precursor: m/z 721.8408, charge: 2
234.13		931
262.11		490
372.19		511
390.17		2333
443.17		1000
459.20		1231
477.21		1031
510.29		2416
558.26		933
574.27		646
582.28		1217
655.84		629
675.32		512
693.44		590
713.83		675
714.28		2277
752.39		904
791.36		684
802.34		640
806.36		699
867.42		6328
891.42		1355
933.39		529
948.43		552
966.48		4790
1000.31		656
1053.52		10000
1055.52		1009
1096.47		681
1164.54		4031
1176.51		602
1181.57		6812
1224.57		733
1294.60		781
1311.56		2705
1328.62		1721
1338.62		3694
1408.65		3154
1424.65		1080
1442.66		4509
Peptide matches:
  NFQSVDNQYLSK	99%
Elemental formula: C63H95N17O22 | Theoretical neutral mass: 1441.6838 Da | Explained intensity: 61% | Bond coverage: 8 of 11 | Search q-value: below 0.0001 | Protein: D-arabinono-1,4-lactone oxidase (PDIGIT_LOCUS9502, A0A9W4ULF4) | Location: 459-470 | Protein's organism: Periconia digitata
Peak annotations:
234.13		931 a2
262.11		490 b2
372.19		511 ?
390.17		2333 b3
443.17		1000 ?
459.20		1231 b4-H2O
477.21		1031 b4
510.29		2416 y4
558.26		933 b5-H2O
574.27		646 ?
582.28		1217 y10-H2O++
655.84		629 ?
675.32		512 ?
693.44		590 ?
713.83		675 ?
714.28		2277 ?
752.39		904 y6
791.36		684 ?
802.34		640 ?
806.36		699 ?
867.42		6328 y7
891.42		1355 ?
933.39		529 b8
948.43		552 ?
966.48		4790 y8
1000.31		656 ?
1053.52		10000 y9
1055.52		1009 ?
1096.47		681 b9
1164.54		4031 y10-NH3
1176.51		602 ?
1181.57		6812 y10
1224.57		733 ?
1294.60		781 ?
1311.56		2705 ?
1328.62		1721 y11
1338.62		3694 ?
1408.65		3154 ?
1424.65		1080 ?
1442.66		4509 ?

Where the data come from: The sample originates from Periconia digitata. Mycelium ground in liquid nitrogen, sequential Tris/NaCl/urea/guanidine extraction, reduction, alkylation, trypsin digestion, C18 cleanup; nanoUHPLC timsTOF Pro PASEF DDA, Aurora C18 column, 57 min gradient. Experimental condition: strain: Y3 (CNCM I-4278); material: mycelium. Cleaved with trypsin. Measured on timsTOF Pro.